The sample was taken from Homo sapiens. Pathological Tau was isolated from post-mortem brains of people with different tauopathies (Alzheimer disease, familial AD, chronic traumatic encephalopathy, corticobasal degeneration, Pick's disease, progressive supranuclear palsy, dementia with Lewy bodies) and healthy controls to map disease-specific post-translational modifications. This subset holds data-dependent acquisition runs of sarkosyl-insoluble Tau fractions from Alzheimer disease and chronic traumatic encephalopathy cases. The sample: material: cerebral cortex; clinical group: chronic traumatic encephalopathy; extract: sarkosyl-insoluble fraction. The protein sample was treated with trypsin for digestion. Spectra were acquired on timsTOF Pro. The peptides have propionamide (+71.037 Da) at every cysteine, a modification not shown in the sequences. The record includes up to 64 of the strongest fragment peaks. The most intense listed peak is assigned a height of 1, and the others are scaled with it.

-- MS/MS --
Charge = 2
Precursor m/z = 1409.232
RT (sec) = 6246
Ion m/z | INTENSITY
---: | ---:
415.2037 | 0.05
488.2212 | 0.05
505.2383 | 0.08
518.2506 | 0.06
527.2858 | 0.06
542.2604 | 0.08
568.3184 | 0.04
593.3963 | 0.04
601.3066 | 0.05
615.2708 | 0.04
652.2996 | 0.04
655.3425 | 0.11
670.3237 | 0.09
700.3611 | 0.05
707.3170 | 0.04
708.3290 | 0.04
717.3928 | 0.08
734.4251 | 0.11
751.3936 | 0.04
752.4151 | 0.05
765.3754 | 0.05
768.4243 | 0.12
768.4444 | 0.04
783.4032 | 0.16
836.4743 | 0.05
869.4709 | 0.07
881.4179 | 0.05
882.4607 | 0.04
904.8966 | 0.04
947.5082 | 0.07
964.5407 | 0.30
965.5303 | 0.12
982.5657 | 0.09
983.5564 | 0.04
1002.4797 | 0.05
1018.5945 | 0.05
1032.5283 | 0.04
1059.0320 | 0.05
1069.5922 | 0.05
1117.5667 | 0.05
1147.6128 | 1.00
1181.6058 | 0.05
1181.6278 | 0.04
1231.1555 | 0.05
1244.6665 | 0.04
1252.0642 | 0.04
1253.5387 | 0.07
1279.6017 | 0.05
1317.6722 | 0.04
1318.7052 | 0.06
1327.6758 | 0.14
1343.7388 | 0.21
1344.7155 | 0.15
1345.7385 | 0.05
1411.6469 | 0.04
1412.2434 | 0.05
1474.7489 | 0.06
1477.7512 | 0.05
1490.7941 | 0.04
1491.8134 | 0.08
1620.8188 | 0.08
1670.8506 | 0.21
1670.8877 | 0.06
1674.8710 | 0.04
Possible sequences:
  NLAVEQLTLSEEFPVPPAVLQQTFF | very strong, 99%
Modifications: none | Formula: C132H201N29O39 | Protein: Large ribosomal subunit protein mL44 (MRPL44, Q9H9J2) | Location: 172-196 | Organism: Homo sapiens | Specificity: one end was not made by the enzyme
Ion assignments:
y(4) 542.2604
y(5) 670.3237
y(6) 783.4032
y(7) 882.4607
y(10) 1147.6128
y(12) 1343.7388
y(13) 1490.7941
b(5) 527.2858
b(6) 655.3425
b(7) 768.4243
b(8) 869.4709
b(9) 982.5657
b(10) 1069.5922
b(12) 1327.6758
b(13) 1474.7489
b(15) 1670.8506
y(5)-H2O 652.2996
b(7)-NH3 751.3936
b(9)-H2O 964.5407
b(9)-NH3 965.5303
b(11)-NH3 1181.6058
QQTF internal 505.2383